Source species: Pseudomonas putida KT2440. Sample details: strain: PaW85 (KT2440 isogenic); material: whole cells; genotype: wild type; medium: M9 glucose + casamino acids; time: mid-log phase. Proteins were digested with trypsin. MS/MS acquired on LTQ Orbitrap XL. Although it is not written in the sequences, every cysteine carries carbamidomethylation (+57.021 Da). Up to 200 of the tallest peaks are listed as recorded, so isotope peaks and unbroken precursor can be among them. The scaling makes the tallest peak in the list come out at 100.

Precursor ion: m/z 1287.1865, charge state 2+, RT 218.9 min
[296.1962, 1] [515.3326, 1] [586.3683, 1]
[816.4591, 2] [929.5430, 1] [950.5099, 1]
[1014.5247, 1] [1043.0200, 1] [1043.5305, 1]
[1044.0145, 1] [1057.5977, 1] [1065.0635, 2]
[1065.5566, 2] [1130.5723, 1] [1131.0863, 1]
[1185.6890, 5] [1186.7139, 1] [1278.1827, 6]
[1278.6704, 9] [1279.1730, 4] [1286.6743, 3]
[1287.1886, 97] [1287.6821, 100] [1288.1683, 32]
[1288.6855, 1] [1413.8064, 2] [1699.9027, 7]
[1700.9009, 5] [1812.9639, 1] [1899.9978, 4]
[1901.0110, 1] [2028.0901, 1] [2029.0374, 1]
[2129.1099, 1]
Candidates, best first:
1. ISLMTGASLGNDLDKQLTEAGVLAR, near certain
Modifications: none
Monoisotopic mass: 2572.3531 Da
Backbone bonds with an ion: 13 of 24
Protein's organism: Pseudomonas putida
Measured neutral mass: 2572.358 Da
Stretches of unproven order: I1-L3, G6-A7, G10-D12, L13-D14, T18-E19, G21-R25
Peak labels: 515.33 -> y5, 586.37 -> y6, 816.46 -> y8, 929.54 -> y9, 1057.60 -> y10, 1185.69 -> y11, 1413.81 -> y13, 1699.90 -> y16, 1812.96 -> y17, 1900.00 -> y18, 950.51 -> y18++, 2028.09 -> y20, 1014.52 -> y20++, 2129.11 -> y21, 1065.06 -> y21++, 1130.57 -> y22++, 296.20 -> b3-H2O, 1278.18 -> p-H2O++, 1287.19 -> p++, 1065.56 -> y21++ isotope, 1287.68 -> p++ isotope, 1700.90 -> y16 isotope, 1901.01 -> y18 isotope